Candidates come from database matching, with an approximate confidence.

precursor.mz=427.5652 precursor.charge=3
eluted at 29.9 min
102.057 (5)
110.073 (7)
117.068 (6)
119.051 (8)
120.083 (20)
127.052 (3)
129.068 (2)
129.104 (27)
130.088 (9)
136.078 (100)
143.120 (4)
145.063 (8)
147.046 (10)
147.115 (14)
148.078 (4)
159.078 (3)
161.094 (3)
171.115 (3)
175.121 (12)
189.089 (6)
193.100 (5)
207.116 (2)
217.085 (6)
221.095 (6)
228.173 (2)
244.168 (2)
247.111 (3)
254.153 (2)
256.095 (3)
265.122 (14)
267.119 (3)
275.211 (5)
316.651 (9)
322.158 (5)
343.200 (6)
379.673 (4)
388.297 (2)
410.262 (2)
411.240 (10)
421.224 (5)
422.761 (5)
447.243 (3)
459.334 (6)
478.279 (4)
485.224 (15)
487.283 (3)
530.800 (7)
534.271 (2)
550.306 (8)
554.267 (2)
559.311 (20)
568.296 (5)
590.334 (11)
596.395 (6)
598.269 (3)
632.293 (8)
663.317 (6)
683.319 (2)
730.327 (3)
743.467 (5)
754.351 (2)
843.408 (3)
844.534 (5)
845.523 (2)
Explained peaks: [(147.12, "y1 +K"), (275.21, "y2 +K"), (388.30, "y3 +L"), (459.33, "y4 +A"), (596.40, "y5 +H"), (743.47, "y6 +F"), (422.76, "y7++ +T"), (487.28, "y8++ +E"), (530.80, "y9++ +S"), (559.31, "y10++ +G"), (221.10, "b2 +YG"), (129.10, "y1-H2O"), (130.09, "y1-NH3"), (478.28, "y8-H2O++"), (550.31, "y10-H2O++"), (193.10, "a2"), (117.07, "int. GS-CO"), (127.05, "int. GS-H2O"), (145.06, "int. GS"), (189.09, "int. SE-CO"), (217.09, "int. SE"), (102.06, "E immonium"), (110.07, "H immonium"), (120.08, "F immonium"), (136.08, "Y immonium")]
Ranking:
- YGSETFHALKK, 99%
Formula: C59H89N15O17; Calculated mass: 1279.6561 Da; Intensity explained: 60%; Cleavages seen: 10 of 10; Measured neutral mass: 1279.674 Da

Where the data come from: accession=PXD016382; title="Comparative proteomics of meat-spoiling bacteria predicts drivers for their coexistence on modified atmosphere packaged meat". Recorded for this sample: material: bacterial cells; medium: meat simulation medium; time: exponential growth phase. Proteins were proteolysed with trypsin. Note that the data were acquired on Q Exactive HF-X with HCD fragmentation.